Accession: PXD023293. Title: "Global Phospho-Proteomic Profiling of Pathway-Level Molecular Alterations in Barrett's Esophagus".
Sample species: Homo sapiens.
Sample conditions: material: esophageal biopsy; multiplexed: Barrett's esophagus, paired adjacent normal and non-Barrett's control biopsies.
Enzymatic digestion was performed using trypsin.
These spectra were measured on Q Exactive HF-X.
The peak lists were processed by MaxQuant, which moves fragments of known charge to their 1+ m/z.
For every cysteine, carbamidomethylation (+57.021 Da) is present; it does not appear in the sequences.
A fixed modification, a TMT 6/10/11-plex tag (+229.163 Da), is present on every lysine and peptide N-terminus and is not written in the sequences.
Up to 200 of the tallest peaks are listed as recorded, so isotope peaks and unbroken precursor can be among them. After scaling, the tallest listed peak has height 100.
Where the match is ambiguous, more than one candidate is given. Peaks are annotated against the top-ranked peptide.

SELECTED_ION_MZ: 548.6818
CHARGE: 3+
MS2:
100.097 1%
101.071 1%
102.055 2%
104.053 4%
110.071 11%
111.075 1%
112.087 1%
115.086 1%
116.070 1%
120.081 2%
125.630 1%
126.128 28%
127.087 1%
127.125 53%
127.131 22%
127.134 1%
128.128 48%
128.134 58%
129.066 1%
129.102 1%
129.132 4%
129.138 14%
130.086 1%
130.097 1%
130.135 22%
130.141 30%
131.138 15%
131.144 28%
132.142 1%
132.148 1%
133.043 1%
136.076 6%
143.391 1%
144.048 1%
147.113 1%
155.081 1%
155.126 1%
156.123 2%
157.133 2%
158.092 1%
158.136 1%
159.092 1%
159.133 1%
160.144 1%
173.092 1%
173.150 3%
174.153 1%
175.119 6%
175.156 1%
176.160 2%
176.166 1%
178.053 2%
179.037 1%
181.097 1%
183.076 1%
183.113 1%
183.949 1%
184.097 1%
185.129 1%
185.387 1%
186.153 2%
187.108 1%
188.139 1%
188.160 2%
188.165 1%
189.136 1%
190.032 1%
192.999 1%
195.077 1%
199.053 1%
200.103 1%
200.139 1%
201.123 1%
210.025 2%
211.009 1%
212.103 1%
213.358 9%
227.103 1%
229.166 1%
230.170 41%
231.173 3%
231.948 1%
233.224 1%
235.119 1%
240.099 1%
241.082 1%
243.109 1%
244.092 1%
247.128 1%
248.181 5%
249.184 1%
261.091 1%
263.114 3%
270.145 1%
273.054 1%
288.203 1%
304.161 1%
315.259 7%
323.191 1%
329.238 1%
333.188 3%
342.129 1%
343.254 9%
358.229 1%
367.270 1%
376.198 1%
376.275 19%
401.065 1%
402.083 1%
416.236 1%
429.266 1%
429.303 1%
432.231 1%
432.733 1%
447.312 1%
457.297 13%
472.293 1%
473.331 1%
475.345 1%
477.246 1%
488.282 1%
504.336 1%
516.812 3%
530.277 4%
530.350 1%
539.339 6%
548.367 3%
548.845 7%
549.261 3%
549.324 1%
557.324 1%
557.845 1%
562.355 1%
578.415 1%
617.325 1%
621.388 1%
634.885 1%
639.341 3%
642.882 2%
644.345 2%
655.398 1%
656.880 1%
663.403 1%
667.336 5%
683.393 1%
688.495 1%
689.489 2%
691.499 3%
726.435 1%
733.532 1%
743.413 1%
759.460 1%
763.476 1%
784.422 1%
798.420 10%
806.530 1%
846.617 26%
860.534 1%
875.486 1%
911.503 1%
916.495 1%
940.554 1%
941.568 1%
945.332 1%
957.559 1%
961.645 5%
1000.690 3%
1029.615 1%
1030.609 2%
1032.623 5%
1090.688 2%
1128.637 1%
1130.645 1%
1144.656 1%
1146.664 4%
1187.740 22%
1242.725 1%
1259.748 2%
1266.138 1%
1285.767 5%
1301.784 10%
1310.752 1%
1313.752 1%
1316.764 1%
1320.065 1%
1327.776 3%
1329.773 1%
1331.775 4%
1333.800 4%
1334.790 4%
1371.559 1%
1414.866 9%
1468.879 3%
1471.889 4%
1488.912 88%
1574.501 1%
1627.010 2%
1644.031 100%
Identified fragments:
y(1) +K 376.275
y(2) +K 733.532
y(2)(2+) 367.270
y(3) +I 846.617
y(4) +D 961.645
y(5) +E 1090.688
y(6) +P 1187.740
y(7) +N 1301.784
b(1) +L 343.254
b(2) +N 457.297
b(4) +PE 683.393
b(5) +D 798.420
b(6) +I 911.503
b(7)(2+) +K 634.885
y(7)-NH3(2+) 642.882
a(1) 315.259
a(2) 429.303
a(4) 655.398
p 1644.031
int. PED 342.129
E immonium 102.055
whole tag 230.170
tag reporter 126.128
tag reporter 127.125
tag reporter 127.131
tag reporter 127.134
tag reporter 128.128
tag reporter 128.134
tag reporter 129.132
tag reporter 129.138
tag reporter 130.135
tag reporter 130.141
tag reporter 131.138
tag reporter 131.144
tag reporter isotope 132.142
tag reporter isotope 132.148
whole tag isotope 231.173
Leading candidate: LNPEDIKK [0.99]
Mods: only the fixed ones
Molecular formula: C66[13C]12H133N14[15N]3O20
Theoretical neutral mass: 1643.0226 Da
Mass error: +0.6 ppm
Explained intensity: 65%
Bonds covered: 7 of 7
Species: Homo sapiens
Precursor neutral mass: 1643.024 Da